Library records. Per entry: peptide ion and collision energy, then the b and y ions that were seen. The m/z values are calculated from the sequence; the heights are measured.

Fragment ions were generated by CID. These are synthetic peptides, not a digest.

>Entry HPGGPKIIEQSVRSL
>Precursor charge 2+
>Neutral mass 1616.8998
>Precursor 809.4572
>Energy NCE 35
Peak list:
- [235.119,5%] (b2)
- [292.140,1%] (b3)
- [344.200,1%] (b7^2+)
- [349.162,1%] (b4)
- [375.235,1%] (y3)
- [446.215,1%] (b5)
- [465.264,1%] (b9^2+)
- [466.264,1%] (y8^2+)
- [474.303,1%] (y4)
- [529.293,1%] (b10^2+)
- [561.336,1%] (y5)
- [574.310,1%] (b6)
- [622.343,1%] (b12^2+)
- [635.380,2%] (y11^2+)
- [663.891,3%] (y12^2+)
- [687.394,1%] (b7)
- [689.394,4%] (y6)
- [692.401,32%] (y13^2+)
- [700.394,2%] (b13^2+)
- [740.928,58%] (y14^2+)
- [743.910,9%] (b14^2+)
- [800.478,100%] (b8)
- [818.437,2%] (y7)
- [929.520,1%] (b9)
- [931.521,4%] (y8)
- [1044.605,2%] (y9)
- [1057.579,1%] (b10)
- [1144.611,1%] (b11)
- [1172.700,1%] (y10)
- [1243.679,1%] (b12)
- [1269.753,2%] (y11)
- [1326.774,19%] (y12)
- [1383.795,27%] (y13)
- [1399.781,1%] (b13)
- [1480.848,1%] (y14)
$$$$

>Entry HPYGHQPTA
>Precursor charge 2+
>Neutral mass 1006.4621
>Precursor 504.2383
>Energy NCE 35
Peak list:
- [191.103,11%] (y2)
- [228.106,2%] (b4^2+)
- [235.119,40%] (b2)
- [288.155,81%] (y3)
- [360.664,17%] (b6^2+)
- [409.191,16%] (b7^2+)
- [416.214,15%] (y4)
- [435.709,64%] (y8^2+)
- [459.714,62%] (b8^2+)
- [553.273,3%] (y5)
- [592.263,7%] (b5)
- [610.294,2%] (y6)
- [720.321,100%] (b6)
- [773.358,47%] (y7)
- [870.410,13%] (y8)
$$$$

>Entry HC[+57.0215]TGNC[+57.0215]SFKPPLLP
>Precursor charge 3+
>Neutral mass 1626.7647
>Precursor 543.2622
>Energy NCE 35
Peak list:
- [200.076,1%] (b3^2+)
- [228.587,1%] (b4^2+)
- [229.155,7%] (y2)
- [285.608,1%] (b5^2+)
- [298.097,1%] (b2)
- [332.723,1%] (y6^2+)
- [342.239,1%] (y3)
- [365.623,2%] (b6^2+)
- [399.145,1%] (b3)
- [406.257,1%] (y7^2+)
- [409.139,2%] (b7^2+)
- [439.292,3%] (y4)
- [456.166,1%] (b4)
- [482.674,2%] (b8^2+)
- [536.344,2%] (y5)
- [570.209,2%] (b5)
- [595.247,1%] (b10^2+)
- [615.321,1%] (y11^2+)
- [643.774,1%] (b11^2+)
- [664.439,3%] (y6)
- [665.845,1%] (y12^2+)
- [700.316,100%] (b12^2+)
- [730.240,2%] (b6)
- [745.860,1%] (y13^2+)
- [811.508,2%] (y7)
- [817.272,2%] (b7)
- [898.540,1%] (y8)
- [964.340,15%] (b8)
- [1058.570,1%] (y9)
- [1092.435,1%] (b9)
$$$$